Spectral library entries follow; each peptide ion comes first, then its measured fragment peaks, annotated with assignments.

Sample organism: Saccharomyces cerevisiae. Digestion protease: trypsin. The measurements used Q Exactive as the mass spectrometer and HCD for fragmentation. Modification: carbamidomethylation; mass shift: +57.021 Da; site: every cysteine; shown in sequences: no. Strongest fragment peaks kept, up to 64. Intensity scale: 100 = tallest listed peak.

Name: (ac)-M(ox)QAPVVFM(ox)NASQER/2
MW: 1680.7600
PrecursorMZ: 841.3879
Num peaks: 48
120.081 5 immonium F
127.087 5
129.102 6
131.698 4
131.949 3
136.075 8
147.112 6
169.134 9 internal PV-CO
172.108 14 internal QA-CO
175.120 7 y1
183.114 7
186.087 4 internal NA
190.053 55 b1
197.128 10 internal PV
200.102 21 internal QA
202.083 5
207.080 5
212.104 5
262.119 7
296.196 6 internal PVV
300.101 5 b2-H2O
318.112 80 b2
325.151 7 b3-CH4SO
376.161 7
389.149 63 b3
400.752 4
519.248 8 y4
615.817 5
631.673 5
647.320 38 y11++
704.339 9 y6
726.840 13
727.331 9
812.517 6
851.360 6 y7
852.373 6
901.432 6
934.447 12
991.432 5
998.434 33 y8
1033.492 9
1065.991 6
1097.512 27 y9
1098.495 13
1229.634 55 y11-CH4SO
1241.580 6
1293.629 100 y11
1364.669 7 y12
Assignment confidence: secure, 99%

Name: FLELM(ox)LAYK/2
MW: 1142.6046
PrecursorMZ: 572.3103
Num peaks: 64
84.045 6 immonium E-H2O
84.082 9 immonium K-NH3
86.097 100 immonium L/I
88.040 2
96.879 4
101.072 4
102.056 4 immonium E
110.072 9
115.086 2
120.081 36 immonium F
129.102 16 y1-H2O
130.065 4
130.086 6 y1-NH3
136.076 18 immonium Y
147.113 11 y1
159.092 5
173.128 3
175.119 3
176.107 2
183.113 4
183.150 8
185.165 2
187.144 2
199.181 21
201.124 4
212.102 2
215.139 4 internal LE-CO
216.099 2
217.133 2
226.119 3
227.177 7
233.165 23 a2
237.133 2
243.134 3 internal LE
245.076 2
248.160 4
249.160 3
261.159 7 b2
288.204 4
307.143 3
310.178 2 y2
323.176 3
326.173 2
341.218 6
351.169 2
364.232 2
372.154 2
381.213 2 y3
408.194 2
425.164 2
559.316 2
614.342 2
619.322 2
650.363 2
651.343 2
662.837 4
674.400 3
716.338 3
744.374 13
754.419 3 y6
770.352 2
819.458 4 y7-CH4SO
883.460 12 y7
996.536 3 y8
Assignment confidence: secure, 99%

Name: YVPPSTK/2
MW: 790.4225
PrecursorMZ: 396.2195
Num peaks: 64
60.045 5 immonium S
70.030 2
70.066 23 immonium P
72.082 28 immonium V
74.061 5 immonium T
84.045 8
84.082 38 immonium K-NH3
86.097 52
87.056 9
88.040 8
102.056 6
110.072 21
120.081 4
129.103 35 y1-H2O
130.087 15 y1-NH3
136.076 84 immonium Y
146.060 41
147.113 24 y1
175.120 5
183.056 7
197.129 2 internal VP
199.181 5
201.066 4
201.124 36
209.141 5
221.961 3
222.656 4
223.622 3
224.123 3
226.120 5
229.119 6
230.146 3
235.144 100 a2
237.133 3
244.130 4
246.180 3
248.161 3 y2
259.120 3
263.140 17 b2
265.153 46 y5++
267.146 3
278.025 3
322.696 9
335.193 4 y3
380.194 3
383.195 3 internal PPST
391.206 7
401.205 13
432.246 16 y4
436.224 3
446.237 15
447.240 16
461.225 3
461.561 3
475.745 3
479.739 3
480.240 3
489.298 3
511.290 10 y5-H2O
516.777 2
529.299 90 y5
533.283 5
562.268 3
588.330 2
Assignment confidence: secure, 99%

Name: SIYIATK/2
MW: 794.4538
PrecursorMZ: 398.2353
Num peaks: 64
58.066 3
60.045 4 a1
66.236 3
70.066 19
72.082 58
74.061 9 immonium T
75.056 3
79.069 4
84.045 11
84.082 29 immonium K-NH3
86.097 100 immonium L/I
87.056 9
88.040 6
89.060 5
101.072 5
102.056 4
103.022 4
107.179 3
110.072 17
117.734 3
120.082 19
129.067 3
129.103 27 y1-H2O
130.087 16 y1-NH3
130.679 3
133.086 5
136.076 47 immonium Y
143.118 23
147.113 13 y1
157.133 4 internal IA-CO
173.115 6
173.129 60 a2
175.119 7
182.081 5
183.113 5 b2-H2O
183.150 4
185.128 4 internal IA
185.165 5
187.041 4
197.130 3
201.124 15 b2
219.147 3
229.118 6
244.165 10
285.167 9
293.682 7
295.464 3
319.198 8 y3
349.192 8
364.034 6
375.226 6
379.041 16
381.167 4
389.682 4
406.705 6
432.280 7 y4
456.240 9
504.270 4
560.310 4
579.313 7
595.343 20 y5
695.376 4
757.355 3
827.623 4
Assignment confidence: probable, 90%

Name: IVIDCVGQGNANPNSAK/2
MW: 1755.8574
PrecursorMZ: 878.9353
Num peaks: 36
129.102 11 y1-H2O
147.113 6 y1
178.052 6
185.165 35 a2
213.160 57 b2
218.151 8 y2
248.365 5
276.063 8 internal DC
284.124 9
298.142 6
389.150 10 internal IDC
397.209 12
441.274 13 b4
488.218 17 internal VIDC
496.279 14
498.268 7 y5-H2O
516.279 71 y5
587.293 9
601.299 7 b5
630.317 17 y6
700.370 11 b6
701.359 9 y7
815.383 9
872.422 43 y9
1000.478 15 y10
1040.472 14 y11-NH3
1057.503 100 y11
1127.546 9 b11
1156.568 15 y12
1316.607 13 y13
1431.634 29 y14
1432.610 13
1435.341 8
1544.717 11 y15
1545.698 13
1546.726 9
Assignment confidence: secure, 99%

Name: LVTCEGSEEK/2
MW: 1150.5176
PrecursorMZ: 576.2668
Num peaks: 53
80.820 4
84.082 12 immonium K-NH3
86.097 54 immonium L/I
88.040 6
88.982 4
91.673 5
101.072 5
110.072 9
119.081 6
129.102 19 y1-H2O
147.113 11 y1
175.120 9
178.053 18
185.165 100 a2
192.984 5
198.086 5
213.160 34 b2
215.801 5
216.098 19
234.145 6
244.094 6
258.145 8 y2-H2O
261.157 19
262.086 8 internal TC
276.155 8 y2
306.536 5
333.211 6
355.071 11
382.135 6
404.924 7
444.705 7
453.707 7
470.189 21 y8++
511.219 9
549.251 22 y5
553.282 6
557.301 25
558.294 42
559.285 19
567.256 20 p-H2O++
624.362 7
678.292 16 y6
682.309 11
761.760 6
769.346 9
794.332 9
838.322 15 y7
908.372 8
921.355 6 y8-H2O
939.372 96 y8
990.106 6
1038.435 9 y9
1039.443 9 y9 isotope
Assignment confidence: secure, 99%